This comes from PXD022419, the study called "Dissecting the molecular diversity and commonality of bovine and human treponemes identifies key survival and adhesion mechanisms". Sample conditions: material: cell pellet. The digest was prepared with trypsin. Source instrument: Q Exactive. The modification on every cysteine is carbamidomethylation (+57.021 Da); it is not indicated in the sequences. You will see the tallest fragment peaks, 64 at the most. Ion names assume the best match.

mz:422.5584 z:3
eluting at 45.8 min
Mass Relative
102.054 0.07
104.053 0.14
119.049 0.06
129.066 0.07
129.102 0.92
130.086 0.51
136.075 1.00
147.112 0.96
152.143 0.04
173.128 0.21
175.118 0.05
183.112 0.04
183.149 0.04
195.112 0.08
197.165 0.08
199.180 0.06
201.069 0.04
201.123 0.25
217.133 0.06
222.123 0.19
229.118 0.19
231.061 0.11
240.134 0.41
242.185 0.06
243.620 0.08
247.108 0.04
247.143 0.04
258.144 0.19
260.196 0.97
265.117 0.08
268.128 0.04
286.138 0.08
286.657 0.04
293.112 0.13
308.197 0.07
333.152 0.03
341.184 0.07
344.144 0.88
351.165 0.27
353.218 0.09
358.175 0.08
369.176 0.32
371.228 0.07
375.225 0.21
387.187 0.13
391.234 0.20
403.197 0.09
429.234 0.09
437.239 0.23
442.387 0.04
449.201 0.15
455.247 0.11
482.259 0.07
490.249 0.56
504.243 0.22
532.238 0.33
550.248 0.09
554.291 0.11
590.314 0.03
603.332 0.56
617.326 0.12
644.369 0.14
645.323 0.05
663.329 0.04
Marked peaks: y1 = 147.11, y2 = 260.20, y3 = 375.23, y4 = 490.25, y5 = 603.33, b2 = 258.14, b3 = 387.19, b4 = 550.25, b5 = 663.33, y1-H2O = 129.10, y1-NH3 = 130.09, y2-H2O = 242.19, b2-H2O = 240.13, b3-H2O = 369.18, b4-H2O = 532.24, b5-H2O = 645.32, a1 = 102.05, internal LD-CO = 201.12, internal LD = 229.12, internal DD = 231.06, internal EY-CO = 265.12, internal EY = 293.11, internal LDD = 344.14, Y immonium = 136.08
Call: EKEYLLDDIK
P(correct): 0.99
Chemical formula: C57H92N12O20 | Calculated mass: 1264.6551 Da | Precursor mass error: -1.4 ppm | Explained intensity: 71% | Bond coverage: 8 of 9 | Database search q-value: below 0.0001 | Source protein: Trigger factor (tig, A0AA87TGH7) | Position in protein: 417-426 | Observed mass: 1264.653 Da